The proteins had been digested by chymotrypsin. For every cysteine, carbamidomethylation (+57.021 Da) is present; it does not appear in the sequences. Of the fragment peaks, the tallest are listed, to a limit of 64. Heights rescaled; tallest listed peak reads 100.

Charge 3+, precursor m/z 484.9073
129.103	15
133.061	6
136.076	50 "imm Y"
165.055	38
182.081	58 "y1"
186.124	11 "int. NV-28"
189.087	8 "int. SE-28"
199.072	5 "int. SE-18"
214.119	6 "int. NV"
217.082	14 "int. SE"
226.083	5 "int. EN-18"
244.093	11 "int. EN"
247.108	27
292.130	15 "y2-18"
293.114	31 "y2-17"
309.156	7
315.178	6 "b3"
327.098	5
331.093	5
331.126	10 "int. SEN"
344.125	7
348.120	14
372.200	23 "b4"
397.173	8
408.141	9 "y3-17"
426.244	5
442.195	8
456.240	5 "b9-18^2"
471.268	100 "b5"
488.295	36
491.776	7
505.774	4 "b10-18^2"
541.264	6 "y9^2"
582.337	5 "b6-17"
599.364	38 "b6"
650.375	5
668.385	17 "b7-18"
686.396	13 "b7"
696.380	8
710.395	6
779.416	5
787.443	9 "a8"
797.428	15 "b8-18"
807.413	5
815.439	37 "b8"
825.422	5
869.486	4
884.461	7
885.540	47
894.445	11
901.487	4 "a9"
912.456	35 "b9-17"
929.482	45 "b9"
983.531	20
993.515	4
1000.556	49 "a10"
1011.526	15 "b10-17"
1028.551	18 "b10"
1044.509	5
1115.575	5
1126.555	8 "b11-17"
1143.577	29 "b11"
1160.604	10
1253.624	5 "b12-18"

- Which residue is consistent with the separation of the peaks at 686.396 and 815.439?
  Observed difference: 129.043. Matching residue: glutamate (E). Residue mass: 129.043.

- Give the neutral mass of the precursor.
  Computed: 1451.700 Da. Method: (m/z − 1.00728) × 3.

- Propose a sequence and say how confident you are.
  1. RSAGVKSENVDQY - 99%

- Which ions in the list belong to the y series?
  y1 and y9.

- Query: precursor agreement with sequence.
  m/z (calc) = 484.9074; error = -0.3 ppm.

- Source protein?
  Large ribosomal subunit protein mL50 (mrpl-50, Q22623), residues 111 to 123.

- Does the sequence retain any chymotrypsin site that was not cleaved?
  No missed sites.